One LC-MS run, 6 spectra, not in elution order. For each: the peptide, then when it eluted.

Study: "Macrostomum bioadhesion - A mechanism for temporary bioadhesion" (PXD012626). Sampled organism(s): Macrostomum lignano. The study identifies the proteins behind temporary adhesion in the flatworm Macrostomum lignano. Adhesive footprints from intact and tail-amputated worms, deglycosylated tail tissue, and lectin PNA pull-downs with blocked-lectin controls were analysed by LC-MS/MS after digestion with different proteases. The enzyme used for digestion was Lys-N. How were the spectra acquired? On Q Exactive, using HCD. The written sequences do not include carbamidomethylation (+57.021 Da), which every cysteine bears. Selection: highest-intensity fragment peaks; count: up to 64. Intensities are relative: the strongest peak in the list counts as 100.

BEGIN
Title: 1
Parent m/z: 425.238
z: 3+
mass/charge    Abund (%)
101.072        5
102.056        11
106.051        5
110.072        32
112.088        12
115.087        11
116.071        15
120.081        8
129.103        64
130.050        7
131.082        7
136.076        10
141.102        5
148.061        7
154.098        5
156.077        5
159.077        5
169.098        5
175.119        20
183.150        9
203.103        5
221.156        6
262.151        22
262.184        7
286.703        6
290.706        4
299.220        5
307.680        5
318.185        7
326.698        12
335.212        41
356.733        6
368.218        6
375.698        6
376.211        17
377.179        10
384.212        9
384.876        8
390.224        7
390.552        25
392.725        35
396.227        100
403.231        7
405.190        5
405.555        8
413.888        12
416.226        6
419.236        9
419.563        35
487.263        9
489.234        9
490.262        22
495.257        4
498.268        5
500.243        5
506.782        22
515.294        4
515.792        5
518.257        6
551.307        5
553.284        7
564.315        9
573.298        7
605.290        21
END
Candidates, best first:
1. KRRLDDLDRS, confident, 99%
Fragment assignments:
106.051 y1
262.151 y2
377.179 y3
490.262 y4
605.290 y5
495.257 y8²⁺
221.156 b3²⁺
335.212 b5²⁺
392.725 b6²⁺
506.782 b8²⁺
326.698 b5-NH3²⁺
384.212 b6-NH3²⁺
498.268 b8-NH3²⁺
419.236 precursor-H2O³⁺
419.563 precursor-NH3³⁺
112.088 R-NH3 immonium
RT (min): 15.9

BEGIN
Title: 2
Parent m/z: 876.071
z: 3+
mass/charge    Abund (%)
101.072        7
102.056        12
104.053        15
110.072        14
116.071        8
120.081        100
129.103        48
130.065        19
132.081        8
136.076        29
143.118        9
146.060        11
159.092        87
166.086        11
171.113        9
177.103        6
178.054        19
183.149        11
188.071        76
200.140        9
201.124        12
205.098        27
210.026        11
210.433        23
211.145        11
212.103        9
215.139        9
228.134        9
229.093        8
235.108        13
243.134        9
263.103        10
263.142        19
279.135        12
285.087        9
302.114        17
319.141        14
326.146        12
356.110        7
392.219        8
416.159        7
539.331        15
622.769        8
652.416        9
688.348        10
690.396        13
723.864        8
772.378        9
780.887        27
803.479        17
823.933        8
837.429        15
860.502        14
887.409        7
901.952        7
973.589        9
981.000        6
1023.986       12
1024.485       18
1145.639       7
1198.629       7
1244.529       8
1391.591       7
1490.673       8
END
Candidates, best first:
1. KRIYELGLGDDDANIEEDFNNW, confident, 99%
Fragment assignments:
205.098 y1
319.141 y2
690.396 b5
803.479 b6
860.502 b7
973.589 b8
1145.639 b10
688.348 b12²⁺
723.864 b13²⁺
780.887 b14²⁺
837.429 b15²⁺
901.952 b16²⁺
1023.986 b18²⁺
302.114 y2-NH3
416.159 y3-NH3
772.378 b14-NH3²⁺
143.118 internal LG-CO
171.113 internal LG
200.140 internal NI-CO
215.139 internal EL-CO
228.134 internal NI
229.093 internal NN
235.108 internal DF-CO
243.134 internal EL
263.103 internal DF
102.056 E immonium
120.081 F immonium
136.076 Y immonium
159.092 W immonium
1024.485 b18²⁺ 13C
RT (min): 52.3

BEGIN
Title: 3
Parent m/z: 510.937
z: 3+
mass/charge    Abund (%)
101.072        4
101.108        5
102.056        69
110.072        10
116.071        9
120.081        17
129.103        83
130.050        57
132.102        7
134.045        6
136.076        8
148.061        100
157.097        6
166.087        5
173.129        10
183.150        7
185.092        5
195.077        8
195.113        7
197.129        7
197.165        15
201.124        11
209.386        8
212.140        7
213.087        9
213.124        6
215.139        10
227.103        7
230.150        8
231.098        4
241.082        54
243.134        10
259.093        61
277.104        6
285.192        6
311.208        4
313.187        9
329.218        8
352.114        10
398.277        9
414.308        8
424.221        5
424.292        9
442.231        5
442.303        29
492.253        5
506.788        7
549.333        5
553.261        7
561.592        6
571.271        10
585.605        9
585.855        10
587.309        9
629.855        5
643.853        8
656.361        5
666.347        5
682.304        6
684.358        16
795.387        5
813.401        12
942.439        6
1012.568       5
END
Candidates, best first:
1. KTVLPSKEEIEEE, confident, 99%
Fragment assignments:
148.061 y1
277.104 y2
230.150 b2
329.218 b3
442.303 b4
1012.568 b9
506.788 b9²⁺
130.050 y1-H2O
259.093 y2-H2O
212.140 b2-H2O
213.124 b2-NH3
311.208 b3-H2O
424.292 b4-H2O
101.108 a1
414.308 a4
313.187 internal PSK
442.231 internal PSKE
571.271 internal PSKEE
684.358 internal PSKEEI
102.056 E immonium
RT (min): 27.6

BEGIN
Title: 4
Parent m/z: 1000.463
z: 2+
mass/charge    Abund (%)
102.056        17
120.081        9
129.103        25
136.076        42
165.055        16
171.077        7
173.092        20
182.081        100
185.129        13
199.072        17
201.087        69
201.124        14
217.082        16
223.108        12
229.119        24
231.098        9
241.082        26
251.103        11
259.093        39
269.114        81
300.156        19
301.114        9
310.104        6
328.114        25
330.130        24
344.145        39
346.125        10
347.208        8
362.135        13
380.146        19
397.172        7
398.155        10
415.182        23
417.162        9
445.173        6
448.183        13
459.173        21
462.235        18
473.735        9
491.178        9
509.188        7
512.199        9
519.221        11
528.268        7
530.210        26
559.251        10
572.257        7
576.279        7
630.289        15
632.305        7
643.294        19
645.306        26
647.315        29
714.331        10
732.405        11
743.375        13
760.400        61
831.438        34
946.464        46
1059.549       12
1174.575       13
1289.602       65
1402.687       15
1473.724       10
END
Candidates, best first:
1. KAFDNAIADLDDLAEESY, confident, 99%
Fragment assignments:
182.081 y1
269.114 y2
398.155 y3
347.208 b3
462.235 b4
576.279 b5
647.315 b6
760.400 b7
831.438 b8
946.464 b9
473.735 b9²⁺
1059.549 b10
1174.575 b11
1289.602 b12
645.306 b12²⁺
1402.687 b13
1473.724 b14
251.103 y2-H2O
380.146 y3-H2O
509.188 y4-H2O
559.251 b5-NH3
630.289 b6-NH3
743.375 b7-NH3
732.405 a7
173.092 internal AE-CO
185.129 internal AI
199.072 internal ES-H2O
201.087 internal AE
201.124 internal DL-CO
217.082 internal ES
229.119 internal DL
231.098 internal EE-CO
241.082 internal EE-H2O
259.093 internal EE
300.156 internal IAD
301.114 internal DNA
328.114 internal EES-H2O
330.130 internal AEE
344.145 internal DLD
346.125 internal EES
415.182 internal ADLD
417.162 internal AEES
448.183 internal AFDN
459.173 internal DLDD
102.056 E immonium
120.081 F immonium
136.076 Y immonium
RT (min): 56.9

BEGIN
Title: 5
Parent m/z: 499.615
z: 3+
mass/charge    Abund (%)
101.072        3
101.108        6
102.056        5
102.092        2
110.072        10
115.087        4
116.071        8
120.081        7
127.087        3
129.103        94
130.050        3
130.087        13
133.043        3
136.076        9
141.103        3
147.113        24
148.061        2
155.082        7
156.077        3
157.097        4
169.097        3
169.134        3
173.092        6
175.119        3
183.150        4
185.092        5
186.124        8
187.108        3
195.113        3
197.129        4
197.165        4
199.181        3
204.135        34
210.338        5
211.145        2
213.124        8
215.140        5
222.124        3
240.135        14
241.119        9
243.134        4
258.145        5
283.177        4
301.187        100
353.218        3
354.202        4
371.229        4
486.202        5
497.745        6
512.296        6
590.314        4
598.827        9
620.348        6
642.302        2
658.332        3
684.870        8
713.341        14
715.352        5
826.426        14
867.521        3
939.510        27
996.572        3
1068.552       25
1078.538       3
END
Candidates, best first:
1. KELIARPICDPGK, confident, 99%
Fragment assignments:
147.113 y1
204.135 y2
301.187 y3
620.348 y11²⁺
684.870 y12²⁺
258.145 b2
371.229 b3
598.827 b10²⁺
129.103 y1-H2O
130.087 y1-NH3
186.124 y2-H2O
187.108 y2-NH3
283.177 y3-H2O
240.135 b2-H2O
241.119 b2-NH3
353.218 b3-H2O
354.202 b3-NH3
590.314 b10-NH3²⁺
101.108 a1
127.087 internal PG-CO
155.082 internal PG
183.150 internal PI-CO
211.145 internal PI
215.140 internal EL-CO
243.134 internal EL
486.202 internal PICD
102.056 E immonium
133.043 C(cam) immonium
RT (min): 23.8

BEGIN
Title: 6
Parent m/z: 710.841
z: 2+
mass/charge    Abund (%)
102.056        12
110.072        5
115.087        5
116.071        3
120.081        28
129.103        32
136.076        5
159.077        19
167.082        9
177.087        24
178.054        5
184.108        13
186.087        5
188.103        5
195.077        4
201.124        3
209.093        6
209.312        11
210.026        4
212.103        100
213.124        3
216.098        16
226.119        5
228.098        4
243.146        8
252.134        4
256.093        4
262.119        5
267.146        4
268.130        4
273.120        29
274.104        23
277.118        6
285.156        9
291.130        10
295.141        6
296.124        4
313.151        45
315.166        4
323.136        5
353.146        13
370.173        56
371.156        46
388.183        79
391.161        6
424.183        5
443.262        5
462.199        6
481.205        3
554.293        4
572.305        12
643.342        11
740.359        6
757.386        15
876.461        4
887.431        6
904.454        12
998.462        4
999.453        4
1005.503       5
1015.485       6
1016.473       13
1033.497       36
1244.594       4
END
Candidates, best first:
1. KNSLEANFEPNTG, confident, 99%
Fragment assignments:
177.087 y2
291.130 y3
388.183 y4
243.146 b2
443.262 b4
572.305 b5
643.342 b6
757.386 b7
904.454 b8
1033.497 b9
1244.594 b11
159.077 y2-H2O
273.120 y3-H2O
274.104 y3-NH3
370.173 y4-H2O
371.156 y4-NH3
226.119 b2-NH3
313.151 b3-NH3
554.293 b5-H2O
740.359 b7-NH3
887.431 b8-NH3
1015.485 b9-H2O
1016.473 b9-NH3
876.461 a8
1005.503 a9
184.108 internal PN-CO
186.087 internal AN
188.103 internal NT-CO
201.124 internal SL
212.103 internal PN
216.098 internal NT
262.119 internal NF
277.118 internal FE
315.166 internal NSL
391.161 internal NFE
462.199 internal EANF
102.056 E immonium
120.081 F immonium
RT (min): 32.1